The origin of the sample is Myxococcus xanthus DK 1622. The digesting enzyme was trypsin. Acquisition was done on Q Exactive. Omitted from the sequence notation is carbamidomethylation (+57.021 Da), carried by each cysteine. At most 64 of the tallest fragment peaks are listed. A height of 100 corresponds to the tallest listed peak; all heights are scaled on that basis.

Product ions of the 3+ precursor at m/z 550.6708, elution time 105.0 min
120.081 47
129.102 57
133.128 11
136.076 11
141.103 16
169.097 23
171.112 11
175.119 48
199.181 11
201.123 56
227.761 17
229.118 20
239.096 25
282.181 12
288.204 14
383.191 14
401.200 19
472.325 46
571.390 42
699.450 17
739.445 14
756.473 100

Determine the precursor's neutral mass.
Take the m/z, subtract 1.00728, multiply what remains by 3, and you get 1648.991 Da.

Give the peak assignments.
141.103 -> int(PA-CO), 169.097 -> int(PA), 171.112 -> int(AV), 175.119 -> y1, 201.123 -> a2, 229.118 -> b2, 282.181 -> int(PAL), 288.204 -> y2, 383.191 -> b4-H2O, 401.200 -> b4, 472.325 -> y4, 571.390 -> y5, 699.450 -> y6, 739.445 -> y7-NH3, 756.473 -> y7

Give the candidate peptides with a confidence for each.
1. VETAVPALLGQVALLR (99%)

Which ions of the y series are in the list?
y1, y2, y4, y5, y6 and y7.

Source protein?
Ribosomal RNA small subunit methyltransferase E (MXAN_2027, Q1DAR7), residues 227 to 242.